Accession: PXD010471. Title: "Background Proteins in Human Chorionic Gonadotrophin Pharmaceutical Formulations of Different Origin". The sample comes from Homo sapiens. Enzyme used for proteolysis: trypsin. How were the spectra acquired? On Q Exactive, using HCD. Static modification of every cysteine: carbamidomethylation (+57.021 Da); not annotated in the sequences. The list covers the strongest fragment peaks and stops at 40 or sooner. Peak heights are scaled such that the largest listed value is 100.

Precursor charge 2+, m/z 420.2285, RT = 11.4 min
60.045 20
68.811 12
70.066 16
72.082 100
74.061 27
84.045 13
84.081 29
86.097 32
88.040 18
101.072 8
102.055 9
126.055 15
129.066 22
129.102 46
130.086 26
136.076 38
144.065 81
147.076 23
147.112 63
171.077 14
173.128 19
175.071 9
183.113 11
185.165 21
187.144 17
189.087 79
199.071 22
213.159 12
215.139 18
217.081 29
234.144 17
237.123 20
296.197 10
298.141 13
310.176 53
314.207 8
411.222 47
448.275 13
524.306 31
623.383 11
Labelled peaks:
147.112	y1 +K
310.176	y2 +Y
411.222	y3 +T
524.306	y4 +I
217.081	b2 +DT
129.102	y1-H2O
130.086	y1-NH3
199.071	b2-H2O
298.141	b3-H2O
88.040	a1
189.087	a2
185.165	VI-CO internal
187.144	IT-CO internal
213.159	VI internal
215.139	IT internal
296.197	TVI-H2O internal
314.207	TVI internal
72.082	imm V
74.061	imm T
84.081	imm K-NH3
86.097	imm L/I
136.076	imm Y
Top candidate: DTVITYK
ID confidence: 0.99
Formula: C38H62N8O13
Backbone bonds with an ion: 5 of 6
Protein: Complement decay-accelerating factor (CD55, P08174)
Position in protein: 58-64
Species: Homo sapiens
Specificity: one end was not made by the enzyme